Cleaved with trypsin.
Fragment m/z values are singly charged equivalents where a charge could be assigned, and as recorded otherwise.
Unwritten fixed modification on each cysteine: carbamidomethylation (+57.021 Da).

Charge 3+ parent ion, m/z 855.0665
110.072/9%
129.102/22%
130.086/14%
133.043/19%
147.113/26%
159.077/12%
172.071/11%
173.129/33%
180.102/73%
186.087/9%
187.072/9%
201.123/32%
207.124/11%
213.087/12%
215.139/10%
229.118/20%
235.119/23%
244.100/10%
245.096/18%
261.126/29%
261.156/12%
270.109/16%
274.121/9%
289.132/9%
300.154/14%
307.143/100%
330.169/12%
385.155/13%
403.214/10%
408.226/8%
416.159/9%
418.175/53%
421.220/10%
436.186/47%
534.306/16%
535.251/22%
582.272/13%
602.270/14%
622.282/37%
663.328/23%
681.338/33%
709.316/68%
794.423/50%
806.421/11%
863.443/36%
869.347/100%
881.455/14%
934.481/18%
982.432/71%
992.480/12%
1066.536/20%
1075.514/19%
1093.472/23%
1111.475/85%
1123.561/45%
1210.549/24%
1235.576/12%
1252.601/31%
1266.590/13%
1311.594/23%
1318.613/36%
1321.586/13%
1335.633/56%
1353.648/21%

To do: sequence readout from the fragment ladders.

With a charge of 3+, the precursor at m/z 855.0665 amounts to 2562.178 Da as a neutral molecule.

The y ions, taken from the C-terminus, build up from water plus a proton (19.018):
y1 147.113: +128.095 = K
y2 307.143: +160.030 = C(+57.02)
y3 436.186: +129.043 = E
y4 535.251: +99.065 = V
y5 622.282: +87.031 = S
y6 709.316: +87.034 = S
y7 869.347: +160.031 = C(+57.02)
y8 982.432: +113.085 = L/I
y9 1111.475: +129.043 = E
y10 1210.549: +99.074 = V
y11 1311.594: +101.045 = T
From the last y ion to the whole peptide (MH+): 1251.59 = a stretch that the mass alone does not identify

The b-ion series, read from the N-terminus, with a start of 1.007 (one proton):
b2 261.126: +260.119 = a gap that could be L/I + M(+15.99), or P + Y
b 582.272: +321.146 = a stretch that the mass alone does not identify
b 681.338: +99.066 = V
b 794.423: +113.085 = L/I
b 881.455: +87.032 = S
b 1066.536: +185.081 = a gap that could be A + N, or G + Q
b 1123.561: +57.025 = G
b 1252.601: +129.040 = E
b 1353.648: +101.047 = T

Sequence with mass gaps: [gap 260.119][gap 321.146]VLS[gap 185.081]GETVELCSSVECK. Leu and Ile weigh the same, so both are written L.

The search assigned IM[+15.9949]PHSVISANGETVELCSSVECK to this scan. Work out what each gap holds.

260.119 Da is IM[+15.9949], whose residues add up to 260.119.
321.146 Da is PHS, whose residues add up to 321.144.
185.081 Da is AN, whose residues add up to 185.080.
Total: 2562.176 Da calculated, 2562.178 Da from the precursor.

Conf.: 0.99
Fragment annotation: 147.113 [y1]; 307.143 [y2]; 436.186 [y3]; 535.251 [y4]; 622.282 [y5]; 709.316 [y6]; 869.347 [y7]; 982.432 [y8]; 1111.475 [y9]; 1210.549 [y10]; 1311.594 [y11]; 261.126 [b2]; 582.272 [b5]; 681.338 [b6]; 794.423 [b7]; 881.455 [b8]; 1066.536 [b10]; 1123.561 [b11]; 1252.601 [b12]; 1353.648 [b13]; 129.102 [y1-18]; 130.086 [y1-17]; 289.132 [y2-18]; 418.175 [y3-18]; 1093.472 [y9-18]; 663.328 [b6-18]; 863.443 [b8-18]; 934.481 [b9-18]; 1235.576 [b12-17]; 1335.633 [b13-18]; 159.077 [int. SA]; 172.071 [int. NG]; 173.129 [int. IS-28]; 186.087 [int. AN]; 187.072 [int. GE]; 201.123 [int. IS]; 207.124 [int. PH-28]; 229.118 [int. VE]; 235.119 [int. PH]; 245.096 [int. M[+15.9949]P]; 274.121 [int. LC]; 330.169 [int. ETV]; 421.220 [int. PHSV]; 534.306 [int. PHSVI]; 110.072 [immonium H]; 133.043 [immonium C(cam)]